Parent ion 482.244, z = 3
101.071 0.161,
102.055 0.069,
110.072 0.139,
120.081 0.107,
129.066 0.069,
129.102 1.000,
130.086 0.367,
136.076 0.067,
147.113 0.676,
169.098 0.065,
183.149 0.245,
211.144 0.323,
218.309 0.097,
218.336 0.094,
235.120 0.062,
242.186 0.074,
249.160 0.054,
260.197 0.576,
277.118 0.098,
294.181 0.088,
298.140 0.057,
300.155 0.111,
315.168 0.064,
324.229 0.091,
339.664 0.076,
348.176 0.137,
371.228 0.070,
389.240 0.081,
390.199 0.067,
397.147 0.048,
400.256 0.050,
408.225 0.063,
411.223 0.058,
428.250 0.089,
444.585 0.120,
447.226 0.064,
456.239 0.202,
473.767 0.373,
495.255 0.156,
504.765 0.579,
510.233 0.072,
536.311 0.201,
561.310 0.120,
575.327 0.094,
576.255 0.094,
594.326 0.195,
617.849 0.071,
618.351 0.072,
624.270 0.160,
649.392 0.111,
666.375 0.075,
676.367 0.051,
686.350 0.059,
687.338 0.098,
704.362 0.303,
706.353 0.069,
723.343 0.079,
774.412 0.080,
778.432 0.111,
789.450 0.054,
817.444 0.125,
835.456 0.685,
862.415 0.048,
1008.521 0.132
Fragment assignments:
101.071 immonium Q
110.072 immonium H
120.081 immonium F
129.102 y1-H2O
130.086 y1-NH3
147.113 y1
294.181 y2
315.168 int(QVS)
397.147 b4
408.225 y3
495.255 y4
510.233 b5
594.326 y5
624.270 b6
723.343 b7
ID: GDSHLNVQVSNFK - high, 99%
Formula: C62H97N19O21; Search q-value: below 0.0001; Organism: Mus musculus; Order taken from the database: G1-H4

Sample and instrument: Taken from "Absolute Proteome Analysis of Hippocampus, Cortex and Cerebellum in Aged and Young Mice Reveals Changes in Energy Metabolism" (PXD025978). The sample was prepared from Mus musculus. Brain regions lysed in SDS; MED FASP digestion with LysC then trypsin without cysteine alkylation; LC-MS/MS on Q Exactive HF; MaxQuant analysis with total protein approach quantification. Conditions of this sample: strain: C57BL/10J; extract: SDS lysate, MED FASP LysC and trypsin digest. The enzyme used for digestion was trypsin. Fragment spectra were generated by HCD and measured on Q Exactive HF.